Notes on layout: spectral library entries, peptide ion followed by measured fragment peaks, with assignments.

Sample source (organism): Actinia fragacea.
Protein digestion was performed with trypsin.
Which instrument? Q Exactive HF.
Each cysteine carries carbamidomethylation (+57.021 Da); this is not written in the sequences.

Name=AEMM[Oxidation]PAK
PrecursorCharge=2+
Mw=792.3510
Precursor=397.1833
100.956;23
102.055;229 imm. E
104.053;35 imm. M
110.071;50
115.087;46
120.081;45
128.070;32
129.102;245 y1-18
130.086;102 y1-17
136.075;65
147.112;218 y1
155.081;221
155.118;35
156.065;31
167.081;29
169.096;44 int. PA
173.092;748 a2
175.118;54
181.969;26
183.113;31
198.057;74
201.087;406 b2
203.084;24
210.895;66
210.907;45
213.716;25
218.149;100 y2
232.176;27
250.103;29
254.843;29
259.073;34
265.273;28
279.082;75 int. MM[Oxidation]
297.191;64 y3-18
313.152;30
315.202;999 y3
320.660;27
322.573;30
332.126;37 b3
348.122;39
364.125;28
365.183;42 parent-64^2
380.427;30
380.684;36
390.114;68
409.525;30
437.247;31
440.233;35
444.226;32 y4-18
446.242;75
447.170;35 int. MM[Oxidation]PA
462.237;91 y4
499.762;32
529.279;269 y5-64
551.289;41
583.246;29
593.276;456 y5
640.311;80
652.338;44
658.320;110 y6-64
704.308;49 y6-18
722.315;125 y6
Match confidence: very likely, 90%
Other contenders: AEM[Oxidation]MPAK (long shot, 5%)

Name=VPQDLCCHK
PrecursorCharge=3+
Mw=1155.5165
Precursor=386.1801
110.071;999 imm. H
115.086;307
119.081;269
120.081;163
127.027;120
129.102;710 y1-18
130.064;221
130.086;242 y1-17
136.075;376
147.112;748 y1
159.091;344
169.133;404 a2
171.112;238
175.118;192
183.149;149
195.075;121
197.127;250 b2
198.123;195
199.107;174
207.115;288
209.963;866
215.139;143
226.116;301
228.360;120
230.113;175
230.149;160
238.551;131
240.133;157
248.159;367
260.699;120
260.877;132
276.165;238
302.120;146
310.636;121
321.881;173
329.167;390
336.192;199
341.143;366 int. PQD
341.163;222
345.212;865
346.181;211
353.155;486 y8^3
359.157;189 y5^2
372.519;128
377.160;159
413.222;226
446.269;155
461.208;478
471.695;324 y7-18^2
472.193;376 y7-17^2
472.687;138
487.243;151
529.229;322 y8^2
560.274;213
601.288;363
604.231;387 y4
657.327;187
717.312;230 y5
782.355;136
785.365;123
832.337;426 y6
943.378;167 y7-17
944.367;140
960.393;154 y7
Match confidence: near certain, 99%